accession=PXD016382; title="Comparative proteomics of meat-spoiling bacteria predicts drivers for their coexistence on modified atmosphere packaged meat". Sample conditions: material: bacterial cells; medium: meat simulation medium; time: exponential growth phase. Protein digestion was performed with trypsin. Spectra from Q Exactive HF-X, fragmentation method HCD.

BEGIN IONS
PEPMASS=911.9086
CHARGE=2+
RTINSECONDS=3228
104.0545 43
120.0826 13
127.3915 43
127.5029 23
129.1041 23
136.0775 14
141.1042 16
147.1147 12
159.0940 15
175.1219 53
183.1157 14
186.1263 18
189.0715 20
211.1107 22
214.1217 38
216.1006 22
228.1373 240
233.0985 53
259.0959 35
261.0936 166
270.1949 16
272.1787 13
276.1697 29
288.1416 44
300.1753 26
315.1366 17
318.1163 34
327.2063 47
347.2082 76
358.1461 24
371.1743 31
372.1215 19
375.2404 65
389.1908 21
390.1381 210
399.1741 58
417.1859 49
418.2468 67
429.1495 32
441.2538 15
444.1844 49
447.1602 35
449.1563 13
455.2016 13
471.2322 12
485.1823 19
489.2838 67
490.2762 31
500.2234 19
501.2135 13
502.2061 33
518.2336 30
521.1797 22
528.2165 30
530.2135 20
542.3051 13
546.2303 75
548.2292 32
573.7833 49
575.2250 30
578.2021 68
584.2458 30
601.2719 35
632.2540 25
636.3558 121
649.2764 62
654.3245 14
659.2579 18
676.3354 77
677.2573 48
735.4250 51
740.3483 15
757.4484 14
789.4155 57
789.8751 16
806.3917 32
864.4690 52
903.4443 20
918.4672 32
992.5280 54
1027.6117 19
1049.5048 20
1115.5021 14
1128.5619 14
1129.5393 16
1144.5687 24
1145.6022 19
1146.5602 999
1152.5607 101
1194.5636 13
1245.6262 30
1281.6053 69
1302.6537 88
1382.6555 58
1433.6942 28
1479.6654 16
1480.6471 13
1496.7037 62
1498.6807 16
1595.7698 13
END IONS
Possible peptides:
  MEEMGVPMEIGEDSIR (prob. 90%)
Precursor error: +4.4 ppm | Share of listed intensity explained: 49% | Cleavages seen: 11 of 15 | Protein: UDP-N-acetylglucosamine 1-carboxyvinyltransferase (murA, A0AAW9K6L0) | Organism: Carnobacterium maltaromaticum
Ions assigned: 175.1219 is y1 +R; 375.2404 is y3 +SI; 676.3354 is y6 +GED; 789.4155 is y7 +I; 918.4672 is y8 +E; 1049.5048 is y9 +M; 1146.5602 is y10 +P; 573.7833 is y10^2; 1245.6262 is y11 +V; 1302.6537 is y12 +G; 1433.6942 is y13 +M; 261.0936 is b2 +ME; 390.1381 is b3 +E; 521.1797 is b4 +M; 578.2021 is b5 +G; 270.1949 is y2-18; 1129.5393 is y10-17; 659.2579 is b6-18; 233.0985 is a2; 189.0715 is MG internal; 259.0959 is EE internal; 288.1416 is MGV internal; 318.1163 is EMG internal; 358.1461 is PME internal; 417.1859 is EMGV internal; 447.1602 is EEMG internal; 471.2322 is PMEI internal; 104.0545 is imm(M)
Likely also present: INVNTEC[Carbamidomethyl]QEVFAAATR (2+), giving 228.1373 is b2; 276.1697 is y2; 327.2063 is b3; 347.2082 is y3; 418.2468 is y4; 441.2538 is b4; 489.2838 is y5; 636.3558 is y6; 735.4250 is y7; 864.4690 is y8; 992.5280 is y9; 1152.5607 is y10; 1281.6053 is y11; 1382.6555 is y12; 1496.7037 is y13; 1595.7698 is y14